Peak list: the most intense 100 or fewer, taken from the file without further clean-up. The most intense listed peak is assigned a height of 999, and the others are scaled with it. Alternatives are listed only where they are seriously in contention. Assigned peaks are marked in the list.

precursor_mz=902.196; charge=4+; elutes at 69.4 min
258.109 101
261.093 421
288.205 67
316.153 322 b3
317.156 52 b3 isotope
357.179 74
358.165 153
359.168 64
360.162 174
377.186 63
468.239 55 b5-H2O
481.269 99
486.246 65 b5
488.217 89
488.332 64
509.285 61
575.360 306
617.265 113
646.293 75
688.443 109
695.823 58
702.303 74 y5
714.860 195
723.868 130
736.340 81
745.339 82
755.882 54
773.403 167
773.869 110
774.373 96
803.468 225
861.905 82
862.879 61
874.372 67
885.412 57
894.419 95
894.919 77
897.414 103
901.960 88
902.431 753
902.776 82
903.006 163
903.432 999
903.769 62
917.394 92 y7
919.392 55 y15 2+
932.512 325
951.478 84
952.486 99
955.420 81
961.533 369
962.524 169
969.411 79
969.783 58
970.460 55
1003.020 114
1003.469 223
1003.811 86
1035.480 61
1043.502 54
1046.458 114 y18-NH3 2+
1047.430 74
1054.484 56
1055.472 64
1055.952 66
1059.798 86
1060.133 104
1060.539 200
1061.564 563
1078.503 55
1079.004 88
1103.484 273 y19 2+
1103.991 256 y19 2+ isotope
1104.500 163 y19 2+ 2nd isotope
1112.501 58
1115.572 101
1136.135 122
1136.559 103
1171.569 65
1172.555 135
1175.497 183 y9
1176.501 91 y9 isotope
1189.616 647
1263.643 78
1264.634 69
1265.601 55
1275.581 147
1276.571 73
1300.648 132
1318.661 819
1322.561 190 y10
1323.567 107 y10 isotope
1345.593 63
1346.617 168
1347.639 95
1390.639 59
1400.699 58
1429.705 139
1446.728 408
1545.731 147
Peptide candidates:
* TVDLGLTGNHGVVHPSLADSANKFEENTYC(cam)FGR (confidence 90%)
Molecular formula: C156H237N45O52S; Theoretical neutral mass: 3604.7005 Da; Protein: Complex I assembly factor ACAD9, mitochondrial (ACAD9, Q9H845); Position in protein: 478-510; Organism: Homo sapiens

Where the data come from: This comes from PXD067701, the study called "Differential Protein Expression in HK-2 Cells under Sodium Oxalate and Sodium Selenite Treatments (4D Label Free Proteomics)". The material is from Homo sapiens. Recorded for this sample: strain: HK-2; material: cells; treatment: sodium oxalate. The peptides result from digestion with trypsin. Tandem mass spectra were obtained on Q Exactive by means of HCD fragmentation.